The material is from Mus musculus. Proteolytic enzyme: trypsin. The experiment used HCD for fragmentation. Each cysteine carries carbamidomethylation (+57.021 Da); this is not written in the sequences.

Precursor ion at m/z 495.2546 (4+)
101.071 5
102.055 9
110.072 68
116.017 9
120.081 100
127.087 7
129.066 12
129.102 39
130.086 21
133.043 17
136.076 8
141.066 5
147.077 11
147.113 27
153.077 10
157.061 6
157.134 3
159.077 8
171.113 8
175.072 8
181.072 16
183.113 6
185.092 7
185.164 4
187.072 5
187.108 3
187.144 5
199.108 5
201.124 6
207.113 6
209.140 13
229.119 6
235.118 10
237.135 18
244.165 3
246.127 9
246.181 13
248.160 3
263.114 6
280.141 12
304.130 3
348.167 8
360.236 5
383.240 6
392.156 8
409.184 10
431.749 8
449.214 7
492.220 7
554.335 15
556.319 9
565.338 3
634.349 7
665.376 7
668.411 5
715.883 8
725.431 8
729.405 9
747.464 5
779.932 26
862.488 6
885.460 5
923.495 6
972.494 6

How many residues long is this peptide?
It contains 16 residues.

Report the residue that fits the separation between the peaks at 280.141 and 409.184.
The separation is 129.043, consistent with glutamate (E) at residue mass 129.043.

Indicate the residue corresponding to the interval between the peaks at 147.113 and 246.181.
Peak-to-peak difference 99.068; matches valine (V), residue mass 99.068.

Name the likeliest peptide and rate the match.
[Carbamyl]-HVETNSCDVQRLLHVK
Confidence: very likely, 90%

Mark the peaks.
immonium Q	101.071
immonium E	102.055
immonium H	110.072
y1-H2O	129.102
y1-NH3	130.086
immonium C(cam)	133.043
y1	147.113
a1	153.077
b1	181.072
y2	246.181
b2	280.141
b5-NH3++	304.130
y3	383.240
b3	409.184
b4-H2O	492.220
y9++	554.335
y10++	634.349

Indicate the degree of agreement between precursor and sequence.
m/z (calc) = 495.2535; error = +2.1 ppm.

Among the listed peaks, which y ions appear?
y1, y2, y3, y9 and y10.

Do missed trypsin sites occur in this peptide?
Missed sites: 1, after R11.

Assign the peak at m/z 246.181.
The ion y2 accounts for m/z 246.181: the last 2 residues (VK), charge 1+.